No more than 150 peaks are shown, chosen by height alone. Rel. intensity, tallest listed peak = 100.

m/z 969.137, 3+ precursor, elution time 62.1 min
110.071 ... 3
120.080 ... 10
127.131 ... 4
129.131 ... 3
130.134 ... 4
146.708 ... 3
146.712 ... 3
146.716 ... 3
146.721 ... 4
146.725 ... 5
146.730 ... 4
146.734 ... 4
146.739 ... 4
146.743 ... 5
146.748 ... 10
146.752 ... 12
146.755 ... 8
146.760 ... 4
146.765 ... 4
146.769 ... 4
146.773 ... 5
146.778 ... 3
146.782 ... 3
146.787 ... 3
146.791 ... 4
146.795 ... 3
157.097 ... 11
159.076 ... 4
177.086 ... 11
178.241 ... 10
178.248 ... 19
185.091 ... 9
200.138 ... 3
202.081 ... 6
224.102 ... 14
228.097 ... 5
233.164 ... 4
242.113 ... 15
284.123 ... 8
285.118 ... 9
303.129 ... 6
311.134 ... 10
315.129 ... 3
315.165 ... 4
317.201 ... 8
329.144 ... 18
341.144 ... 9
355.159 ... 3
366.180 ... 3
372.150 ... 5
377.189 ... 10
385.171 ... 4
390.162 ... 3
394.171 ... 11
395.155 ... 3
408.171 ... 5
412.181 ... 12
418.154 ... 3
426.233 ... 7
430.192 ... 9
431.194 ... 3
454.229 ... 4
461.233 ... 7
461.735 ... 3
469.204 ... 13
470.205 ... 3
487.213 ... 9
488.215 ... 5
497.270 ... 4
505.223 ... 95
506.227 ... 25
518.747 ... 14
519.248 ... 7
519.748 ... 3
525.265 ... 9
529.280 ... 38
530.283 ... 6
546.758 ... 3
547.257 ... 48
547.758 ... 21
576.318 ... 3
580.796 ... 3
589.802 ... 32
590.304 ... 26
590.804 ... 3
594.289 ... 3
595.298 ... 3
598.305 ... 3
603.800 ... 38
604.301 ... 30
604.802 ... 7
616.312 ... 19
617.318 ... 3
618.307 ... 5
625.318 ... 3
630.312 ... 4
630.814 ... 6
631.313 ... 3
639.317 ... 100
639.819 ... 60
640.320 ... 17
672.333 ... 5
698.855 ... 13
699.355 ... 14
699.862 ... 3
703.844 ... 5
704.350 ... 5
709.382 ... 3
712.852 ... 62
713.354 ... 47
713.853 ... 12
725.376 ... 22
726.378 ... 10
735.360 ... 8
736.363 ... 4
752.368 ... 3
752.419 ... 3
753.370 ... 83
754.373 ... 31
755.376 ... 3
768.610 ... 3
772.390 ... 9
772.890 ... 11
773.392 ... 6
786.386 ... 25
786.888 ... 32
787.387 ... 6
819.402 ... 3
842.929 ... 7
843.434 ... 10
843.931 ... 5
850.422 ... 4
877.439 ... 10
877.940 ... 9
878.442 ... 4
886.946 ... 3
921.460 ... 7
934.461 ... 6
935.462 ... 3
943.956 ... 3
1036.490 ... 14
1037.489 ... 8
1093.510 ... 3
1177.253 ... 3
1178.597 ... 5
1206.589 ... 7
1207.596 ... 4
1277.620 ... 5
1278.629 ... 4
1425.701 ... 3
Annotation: 177.09: y2 | 408.17: y5 | 505.22: y6 | 618.31: y7 | 317.20: b1 | 529.28: b3 | 616.31: b4 | 753.37: b5 | 377.19: b5++ | 850.42: b6 | 921.46: b7 | 461.23: b7++ | 1036.49: b8 | 518.75: b8++ | 1093.51: b9 | 547.26: b9++ | 1206.59: b10 | 603.80: b10++ | 1277.62: b11 | 639.32: b11++ | 712.85: b12++ | 786.39: b13++ | 842.93: b14++ | 159.08: y2-H2O | 303.13: y4-H2O | 390.16: y5-H2O | 487.21: y6-H2O | 598.31: b4-H2O | 735.36: b5-H2O | 630.31: b11-H2O++ | 703.84: b12-H2O++ | 877.44: b15-H2O++ | 934.46: b16-H2O++ | 725.38: a5 | 1178.60: a10 | 157.10: internal PS-CO | 185.09: internal PS | 202.08: internal SN | 224.10: internal PSG-H2O | 242.11: internal PSG | 284.12: internal PAD | 315.17: internal ISN | 329.14: internal PSGS | 341.14: internal PADG | 366.18: internal AFF | 430.19: internal SNID | 454.23: internal PADGI | 525.27: internal PADGIA | 110.07: immonium H | 120.08: immonium F | 127.13: reporter ion | 129.13: reporter ion | 130.13: reporter ion | 431.19: internal SNID M+1 | 461.74: b7++ M+1 | 488.22: y6-H2O M+1 | 506.23: y6 M+1 | 519.25: b8++ M+1 | 519.75: b8++ M+2 | 530.28: b3 M+1 | 547.76: b9++ M+1 | 604.30: b10++ M+1 | 604.80: b10++ M+2 | 617.32: b4 M+1 | 630.81: b11-H2O++ M+1 | 631.31: b11-H2O++ M+2 | 639.82: b11++ M+1 | 640.32: b11++ M+2 | 704.35: b12-H2O++ M+1 | 713.35: b12++ M+1 | 713.85: b12++ M+2 | 726.38: a5 M+1 | 736.36: b5-H2O M+1 | 754.37: b5 M+1 | 755.38: b5 M+2 | 786.89: b13++ M+1 | 787.39: b13++ M+2 | 843.43: b14++ M+1 | 843.93: b14++ M+2 | 877.94: b15-H2O++ M+1 | 878.44: b15-H2O++ M+2 | 1037.49: b8 M+1 | 1207.60: b10 M+1 | 1278.63: b11 M+1
Likeliest peptide: (+229.16)-SPDSHPADGIAFFISNIDSSIPSGSTG (prob. 99%)
Formula: C124[13C]4H194N31[15N]O45
Calculated monoisotopic mass: 2904.3980 Da
Share of listed intensity explained: 76%
Bond coverage: 17 of 26
Measured neutral mass: 2904.389 Da
Cleavage: one end was not made by the enzyme
Residues whose order the peaks leave open: P2-D3, S15-S20, S23-S25, T26-G27

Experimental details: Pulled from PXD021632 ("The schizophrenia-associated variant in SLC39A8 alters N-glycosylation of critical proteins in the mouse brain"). Sample details: organism: Mus musculus; material: cerebral cortex; time: adult; extract: N-glycopeptides (HILIC and multi-lectin enrichment, PNGase F deglycosylated); fraction: 11. Protease for the digest: trypsin. The instrument was Orbitrap Fusion Lumos, and the fragmentation method was HCD.